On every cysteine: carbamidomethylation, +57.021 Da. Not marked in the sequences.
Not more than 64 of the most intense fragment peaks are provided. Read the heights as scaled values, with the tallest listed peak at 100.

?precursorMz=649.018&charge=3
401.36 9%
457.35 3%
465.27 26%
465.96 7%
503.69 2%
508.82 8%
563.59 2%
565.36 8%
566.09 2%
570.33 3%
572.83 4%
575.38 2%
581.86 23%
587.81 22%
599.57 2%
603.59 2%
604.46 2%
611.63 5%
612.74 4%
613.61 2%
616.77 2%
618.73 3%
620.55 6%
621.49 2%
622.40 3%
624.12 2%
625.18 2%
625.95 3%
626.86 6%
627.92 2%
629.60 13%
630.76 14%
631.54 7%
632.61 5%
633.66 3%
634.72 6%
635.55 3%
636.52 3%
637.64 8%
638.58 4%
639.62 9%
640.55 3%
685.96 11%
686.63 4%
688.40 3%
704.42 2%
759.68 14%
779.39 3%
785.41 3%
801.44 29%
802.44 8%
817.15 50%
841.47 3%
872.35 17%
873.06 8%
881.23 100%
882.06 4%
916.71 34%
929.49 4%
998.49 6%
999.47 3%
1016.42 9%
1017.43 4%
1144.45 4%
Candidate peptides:
1) IAQDFLQLSKPNVSQEK, near certain
Chemical formula: C86H141N23O28; Theoretical neutral mass: 1944.0316 Da; Intensity explained: 64%; Bonds covered: 9 of 16; Protein: Vacuolar morphogenesis protein 7 (VAM7, P32912); Taxon: Saccharomyces cerevisiae; Order taken from the database: L8-K10, N12-K17
Ions assigned:
401.36: y7^2
465.27: y8^2 or b8^2
565.36: y10^2
572.83: b10^2
587.81: y15^3
629.60: y11^2
685.96: y12^2
688.40: b6
704.42: y6
759.68: y13^2
801.44: y7
802.44: y7 M+1
817.15: y14^2
872.35: y15-NH3^2 or y15-H2O^2
881.23: y15^2
916.71: y16^2
1016.42: y9 or b9
1144.45: b10

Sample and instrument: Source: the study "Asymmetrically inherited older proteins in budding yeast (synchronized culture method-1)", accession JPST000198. Source organism: Saccharomyces cerevisiae. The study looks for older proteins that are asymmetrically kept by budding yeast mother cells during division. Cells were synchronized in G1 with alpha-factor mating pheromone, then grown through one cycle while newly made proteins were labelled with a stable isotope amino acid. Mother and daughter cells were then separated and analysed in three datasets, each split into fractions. The sample: material: daughter cells; treatment: alpha-factor synchronization; time: one cell cycle after G1 release; fraction: fraction 12. Digestion was done with trypsin. Which instrument? LTQ Orbitrap. MS2 resolution: low (0.5 m/z tolerance).